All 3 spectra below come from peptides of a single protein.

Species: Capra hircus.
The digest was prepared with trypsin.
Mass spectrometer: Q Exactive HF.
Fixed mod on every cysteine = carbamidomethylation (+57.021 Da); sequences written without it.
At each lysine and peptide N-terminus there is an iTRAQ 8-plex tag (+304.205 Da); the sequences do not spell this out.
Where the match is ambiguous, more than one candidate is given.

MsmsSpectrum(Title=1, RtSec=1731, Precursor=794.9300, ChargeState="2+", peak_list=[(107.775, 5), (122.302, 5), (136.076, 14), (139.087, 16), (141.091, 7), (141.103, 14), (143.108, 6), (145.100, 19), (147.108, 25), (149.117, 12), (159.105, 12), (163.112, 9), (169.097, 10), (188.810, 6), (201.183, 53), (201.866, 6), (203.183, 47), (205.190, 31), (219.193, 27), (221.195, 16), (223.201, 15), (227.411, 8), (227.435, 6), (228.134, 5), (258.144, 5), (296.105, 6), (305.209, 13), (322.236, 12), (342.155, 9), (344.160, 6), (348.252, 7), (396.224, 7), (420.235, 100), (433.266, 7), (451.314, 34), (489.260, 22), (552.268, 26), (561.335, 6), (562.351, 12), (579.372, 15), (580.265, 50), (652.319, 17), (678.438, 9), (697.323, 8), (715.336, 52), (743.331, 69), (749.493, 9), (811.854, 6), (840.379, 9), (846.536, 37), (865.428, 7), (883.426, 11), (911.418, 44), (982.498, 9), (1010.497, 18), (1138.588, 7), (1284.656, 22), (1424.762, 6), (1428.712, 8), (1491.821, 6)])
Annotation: 451.314: y1, 579.372: y2, 678.438: y3, 846.536: y5, 420.235: b1, 580.265: b2, 743.331: b3, 840.379: b4, 911.418: b5, 1010.497: b6, 562.351: y2-NH3, 552.268: a2, 715.336: a3, 883.426: a5, 141.103: int. PA-CO, 169.097: int. PA, 228.134: int. VQ, 396.224: int. PAVQ, 136.076: immonium Y, 305.209: intact tag
Candidate: DCYPAVQK - high

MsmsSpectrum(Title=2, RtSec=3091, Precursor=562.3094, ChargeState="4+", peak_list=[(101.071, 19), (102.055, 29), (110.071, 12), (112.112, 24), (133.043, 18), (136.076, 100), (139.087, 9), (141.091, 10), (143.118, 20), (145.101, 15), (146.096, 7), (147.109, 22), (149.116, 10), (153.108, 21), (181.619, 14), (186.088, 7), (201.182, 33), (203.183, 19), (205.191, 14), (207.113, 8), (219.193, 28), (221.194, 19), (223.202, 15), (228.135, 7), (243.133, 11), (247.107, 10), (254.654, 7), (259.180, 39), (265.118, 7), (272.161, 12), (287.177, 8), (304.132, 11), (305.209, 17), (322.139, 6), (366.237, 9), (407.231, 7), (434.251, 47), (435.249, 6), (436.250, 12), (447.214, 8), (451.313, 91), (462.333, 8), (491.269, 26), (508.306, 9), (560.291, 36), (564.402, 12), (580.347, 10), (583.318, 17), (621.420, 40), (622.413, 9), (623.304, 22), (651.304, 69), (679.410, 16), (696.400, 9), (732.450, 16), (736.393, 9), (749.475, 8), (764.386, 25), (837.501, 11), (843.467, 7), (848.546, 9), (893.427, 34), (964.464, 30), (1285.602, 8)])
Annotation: 451.313: y1, 564.402: y2, 621.420: y3, 749.475: y4, 848.546: y5, 434.251: b1, 491.269: b2, 651.304: b3, 764.386: b4, 893.427: b5, 964.464: b6, 1285.602: b9, 732.450: y4-NH3, 623.304: a3, 736.393: a4, 228.135: int. VQ, 243.133: int. LE, 247.107: int. YT-H2O, 265.118: int. YT, 272.161: int. TGI, 322.139: int. YTG, 101.071: immonium Q, 102.055: immonium E, 133.043: immonium C(cam), 136.076: immonium Y, 305.209: intact tag
Candidate: EGCLEAYTGIVQGLK - high

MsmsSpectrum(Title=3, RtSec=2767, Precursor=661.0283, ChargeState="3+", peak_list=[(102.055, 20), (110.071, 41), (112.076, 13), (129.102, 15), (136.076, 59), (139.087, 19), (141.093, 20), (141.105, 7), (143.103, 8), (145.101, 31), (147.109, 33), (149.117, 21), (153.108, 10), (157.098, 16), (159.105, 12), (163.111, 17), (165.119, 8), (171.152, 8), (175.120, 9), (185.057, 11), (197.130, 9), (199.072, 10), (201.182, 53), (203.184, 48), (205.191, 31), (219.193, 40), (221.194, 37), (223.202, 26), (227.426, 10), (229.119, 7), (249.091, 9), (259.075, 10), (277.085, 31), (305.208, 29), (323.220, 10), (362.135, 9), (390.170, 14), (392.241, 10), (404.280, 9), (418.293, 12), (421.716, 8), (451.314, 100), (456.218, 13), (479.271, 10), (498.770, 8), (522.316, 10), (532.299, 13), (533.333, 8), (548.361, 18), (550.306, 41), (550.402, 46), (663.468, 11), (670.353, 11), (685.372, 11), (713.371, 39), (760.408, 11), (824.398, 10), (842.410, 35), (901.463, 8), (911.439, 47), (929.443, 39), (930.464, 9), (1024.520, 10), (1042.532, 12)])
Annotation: 451.314: y1, 663.468: y3, 392.241: b1, 479.271: b2, 550.306: b3, 713.371: b4, 842.410: b5, 929.443: b6, 1042.532: b7, 532.299: b3-H2O, 824.398: b5-H2O, 911.439: b6-H2O, 1024.520: b7-H2O, 522.316: a3, 685.372: a4, 102.055: immonium E, 136.076: immonium Y, 305.208: intact tag
Candidate: SSAYESLM[Oxidation]EIVK - high

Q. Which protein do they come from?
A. Importin subunit beta-1 (KPNB1, A0A452ENC7).

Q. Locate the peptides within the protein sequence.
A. SSAYESLMEIVK (526-537), DCYPAVQK (542-549), EGCLEAYTGIVQGLK (763-777).

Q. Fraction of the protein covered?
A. 35 of its 877 residues (4%).